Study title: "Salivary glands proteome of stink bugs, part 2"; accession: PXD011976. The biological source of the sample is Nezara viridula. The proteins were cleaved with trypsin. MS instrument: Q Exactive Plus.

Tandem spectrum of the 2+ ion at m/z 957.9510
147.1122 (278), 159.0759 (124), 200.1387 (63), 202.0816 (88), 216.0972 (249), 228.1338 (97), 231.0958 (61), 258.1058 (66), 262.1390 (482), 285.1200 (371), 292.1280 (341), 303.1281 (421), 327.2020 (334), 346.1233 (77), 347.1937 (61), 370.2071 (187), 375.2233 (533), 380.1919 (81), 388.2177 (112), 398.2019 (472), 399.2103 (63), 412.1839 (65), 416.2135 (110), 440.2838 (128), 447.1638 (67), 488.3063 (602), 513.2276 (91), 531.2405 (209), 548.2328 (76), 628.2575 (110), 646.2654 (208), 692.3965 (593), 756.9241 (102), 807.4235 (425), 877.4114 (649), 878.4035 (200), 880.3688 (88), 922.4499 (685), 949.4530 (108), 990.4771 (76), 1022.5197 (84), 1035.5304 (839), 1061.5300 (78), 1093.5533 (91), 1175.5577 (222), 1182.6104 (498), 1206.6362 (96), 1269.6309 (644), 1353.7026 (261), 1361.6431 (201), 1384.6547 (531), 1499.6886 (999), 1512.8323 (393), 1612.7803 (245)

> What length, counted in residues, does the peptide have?
Number of residues: 18.

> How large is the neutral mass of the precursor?
1913.887 Da, calculated as (m/z − 1.00728) × 2.

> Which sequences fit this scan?
TGGSLDDSFLDDGFLLDK
Conf.: high, 99%

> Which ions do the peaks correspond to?
mz,ion
147.1122,y1
159.0759,b2
202.0816,int(GGS)
216.0972,b3
262.1390,y2
285.1200,b4-H2O
303.1281,b4
375.2233,y3
388.2177,a5
398.2019,b5-H2O
416.2135,b5
488.3063,y4
513.2276,b6-H2O
531.2405,b6
628.2575,b7-H2O
646.2654,b7
692.3965,y6
807.4235,y7
880.3688,b9
922.4499,y8
1035.5304,y9
1182.6104,y10
1269.6309,y11
1384.6547,y12
1499.6886,y13
1612.7803,y14

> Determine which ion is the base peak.
m/z 1499.6886 is identified as y13, representing the last 13 residues (DDSFLDDGFLLDK), charge 1+.

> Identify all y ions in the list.
y1, y2, y3, y4, y6, y7, y8, y9, y10, y11, y12, y13 and y14.